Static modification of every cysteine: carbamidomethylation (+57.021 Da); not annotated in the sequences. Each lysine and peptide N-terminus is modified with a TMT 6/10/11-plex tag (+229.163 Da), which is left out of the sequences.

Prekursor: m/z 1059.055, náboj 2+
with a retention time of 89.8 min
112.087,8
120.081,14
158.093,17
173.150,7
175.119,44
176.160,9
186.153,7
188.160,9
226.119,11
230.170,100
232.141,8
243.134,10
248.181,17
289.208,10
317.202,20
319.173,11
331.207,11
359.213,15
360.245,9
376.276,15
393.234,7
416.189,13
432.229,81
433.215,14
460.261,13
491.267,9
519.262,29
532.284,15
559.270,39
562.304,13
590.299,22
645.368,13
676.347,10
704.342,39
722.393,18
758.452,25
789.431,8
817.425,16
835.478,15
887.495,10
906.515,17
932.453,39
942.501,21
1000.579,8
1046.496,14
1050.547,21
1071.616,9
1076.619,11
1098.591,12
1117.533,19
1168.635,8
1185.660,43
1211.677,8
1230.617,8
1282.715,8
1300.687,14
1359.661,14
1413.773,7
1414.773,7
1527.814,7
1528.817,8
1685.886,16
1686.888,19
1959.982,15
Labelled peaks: y1 +R 175.119 | y2 +G 232.141 | y3 +S 319.173 | y4 +N 433.215 | y5 +V 532.284 | y6 +L 645.368 | y7 +L 758.452 | y8 +E 887.495 | y9 +L 1000.579 | y10 +A 1071.616 | y11 +N 1185.660 | y12 +D 1300.687 | y13 +L 1413.773 | y14 +N 1527.814 | y16 +SA 1685.886 | b1 +S 317.202 | b2 +D 432.229 | b3 +S 519.262 | b4 +A 590.299 | b5 +N 704.342 | b6 +L 817.425 | b7 +D 932.453 | b8 +N 1046.496 | b9 +A 1117.533 | b10 +L 1230.617 | b11 +E 1359.661 | y1-NH3 158.093 | y4-NH3 416.189 | y11-NH3 1168.635 | a1 289.208 | a3 491.267 | a4 562.304 | a5 676.347 | a6 789.431 | parent-NH3++ 1050.547 | internal LE 243.134 | imm(R-NH3) 112.087 | tag ion 230.170 | y13 13C 1414.773 | y14 13C 1528.817 | y16 13C 1686.888
Top hit: SDSANLDNALELLVNSGR, probability 99%
PTMs: only the fixed ones
Chemical formula: C85[13C]4H150N25[15N]O33
Monoisotopic mass: 2116.0963 Da
Explained intensity: 72%
Measured neutral mass: 2116.095 Da
Residues whose order the peaks leave open: none

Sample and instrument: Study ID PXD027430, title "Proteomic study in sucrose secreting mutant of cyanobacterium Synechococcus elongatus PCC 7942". Sample origin: Synechococcus elongatus PCC 7942 = FACHB-805. Experimental condition: strain: PCC 7942. Enzyme used for proteolysis: trypsin. Acquisition instrument: Q Exactive HF.